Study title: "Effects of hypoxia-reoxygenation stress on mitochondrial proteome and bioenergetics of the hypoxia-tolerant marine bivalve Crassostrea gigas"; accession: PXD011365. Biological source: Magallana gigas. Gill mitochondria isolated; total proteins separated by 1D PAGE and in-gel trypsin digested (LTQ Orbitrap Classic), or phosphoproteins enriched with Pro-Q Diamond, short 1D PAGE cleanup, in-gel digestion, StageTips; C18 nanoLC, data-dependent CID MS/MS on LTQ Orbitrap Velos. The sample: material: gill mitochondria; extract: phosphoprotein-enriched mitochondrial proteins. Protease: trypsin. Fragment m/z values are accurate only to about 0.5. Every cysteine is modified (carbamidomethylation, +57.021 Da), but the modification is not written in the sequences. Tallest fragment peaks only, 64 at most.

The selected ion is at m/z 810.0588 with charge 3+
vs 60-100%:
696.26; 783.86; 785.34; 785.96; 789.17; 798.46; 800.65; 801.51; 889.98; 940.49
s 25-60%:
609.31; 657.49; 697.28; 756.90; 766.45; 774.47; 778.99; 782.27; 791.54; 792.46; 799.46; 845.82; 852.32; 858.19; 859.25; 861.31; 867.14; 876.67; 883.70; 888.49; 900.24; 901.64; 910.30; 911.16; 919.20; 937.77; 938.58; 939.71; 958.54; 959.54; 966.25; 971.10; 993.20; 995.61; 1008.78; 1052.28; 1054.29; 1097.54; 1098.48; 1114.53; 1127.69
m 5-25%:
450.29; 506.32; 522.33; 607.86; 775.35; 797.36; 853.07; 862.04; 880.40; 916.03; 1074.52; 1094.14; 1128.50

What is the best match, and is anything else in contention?
1) FLHDPTATEGYVGCALSSTVFR (confidence 99%)

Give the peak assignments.
522.33 → y(4)
607.86 → b(11)-18^2+
609.31 → y(5)
696.26 → y(6)
697.28 → y(6) M+1
782.27 → b(7)
867.14 → b(16)^2+
880.40 → y(8)
910.30 → y(17)^2+ or b(17)^2+
958.54 → y(18)^2+
1054.29 → b(20)^2+
1097.54 → y(10)
1098.48 → y(10) M+1
1127.69 → b(21)^2+

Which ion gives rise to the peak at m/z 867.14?
The ion b(16)^2+ accounts for m/z 867.14: the first 16 residues (FLHDPTATEGYVGCAL), charge 2+.